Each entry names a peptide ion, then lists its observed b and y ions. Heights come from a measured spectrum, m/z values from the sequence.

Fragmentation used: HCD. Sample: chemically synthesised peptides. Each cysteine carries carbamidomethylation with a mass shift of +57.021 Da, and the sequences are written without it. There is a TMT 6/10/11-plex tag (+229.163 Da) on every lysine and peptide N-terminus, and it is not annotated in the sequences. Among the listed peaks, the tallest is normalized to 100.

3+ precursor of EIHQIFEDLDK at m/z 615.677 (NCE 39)
305.182 22 b_3²⁺
359.213 19 b_1
360.210 5 y_4²⁺
369.211 100 b_4²⁺
376.276 41 y_1
425.753 10 b_5²⁺
472.297 27 b_2
491.303 17 y_2
499.287 1 b_6²⁺
604.387 12 y_3
609.356 35 b_3
621.322 2 b_8²⁺
719.414 10 y_4
737.414 6 b_4
848.456 7 y_5
995.525 9 y_6
1108.609 1 y_7

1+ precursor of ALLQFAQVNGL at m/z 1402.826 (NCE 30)
301.207 29 b_1
414.291 48 b_2
527.375 59 b_3
655.434 96 b_4
802.502 72 b_5
873.540 72 b_6
1001.598 100 b_7
1100.667 45 b_8
1214.709 17 b_9
1271.731 5 b_10

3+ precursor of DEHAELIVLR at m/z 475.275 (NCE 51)
175.119 39 y_1
288.203 7 y_2
306.153 32 b_3²⁺
341.672 6 b_4²⁺
345.197 96 b_1
387.271 9 y_3
406.193 3 b_5²⁺
474.240 100 b_2
500.355 7 y_4
611.299 13 b_3
613.440 4 y_5
682.336 1 b_4
742.482 1 y_6
811.378 1 b_5
813.519 1 y_7

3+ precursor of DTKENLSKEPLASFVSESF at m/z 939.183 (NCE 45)
166.086 100 y_1
253.118 55 y_2
345.197 47 b_1
402.255 7 b_3²⁺
446.245 8 b_2
466.776 17 b_4²⁺
523.798 28 b_5²⁺
580.340 14 b_6²⁺
623.856 9 b_7²⁺
802.485 17 b_8²⁺
803.503 10 b_3
867.006 34 b_9²⁺
915.532 13 b_10²⁺
932.545 9 b_4
972.074 12 b_11²⁺
1007.593 7 b_12²⁺
1046.588 13 b_5
1051.109 4 b_13²⁺
1159.672 10 b_6
1246.704 6 b_7

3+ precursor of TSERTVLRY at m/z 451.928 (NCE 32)
182.081 2 y_1
331.218 1 b_1
352.200 3 b_4²⁺
402.724 1 b_5²⁺
404.245 4 y_6²⁺
418.250 3 b_2
451.266 7 y_3
452.258 100 b_6²⁺
508.801 5 b_7²⁺
547.292 6 b_3
550.335 5 y_4
651.382 6 y_5

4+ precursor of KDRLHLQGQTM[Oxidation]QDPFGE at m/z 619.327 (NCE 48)
148.060 100 y_1
205.082 71 y_2
286.857 5 b_3³⁺
294.218 22 b_1²⁺
351.731 48 b_2²⁺
352.150 20 y_3
370.238 43 b_5³⁺
407.933 35 b_6³⁺
429.782 31 b_3²⁺
449.203 21 y_4
450.619 97 b_7³⁺
469.626 95 b_8³⁺
486.324 13 b_4²⁺
512.312 73 b_9³⁺
545.995 6 b_10³⁺
554.853 88 b_5²⁺
587.428 13 b_1
611.395 41 b_6²⁺
675.424 46 b_7²⁺
702.455 24 b_2
703.935 54 b_8²⁺
767.965 40 b_9²⁺
818.488 7 b_10²⁺
858.556 4 b_3
1108.699 3 b_5

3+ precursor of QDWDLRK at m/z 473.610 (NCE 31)
323.234 100 y_3²⁺
358.229 2 b_1
376.276 4 y_1
473.256 12 b_2
473.787 12 y_5²⁺
659.335 1 b_3
774.362 28 b_4

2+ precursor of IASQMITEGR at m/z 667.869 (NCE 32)
175.119 53 y_1
232.140 100 y_2
343.254 68 b_1
361.183 8 y_3
414.291 34 b_2
462.231 9 y_4
501.323 18 b_3
629.382 48 b_4
706.355 11 y_6
760.422 60 b_5
834.414 8 y_7
873.507 41 b_6
921.446 32 y_8
974.554 19 b_7
992.483 90 y_9
1103.597 24 b_8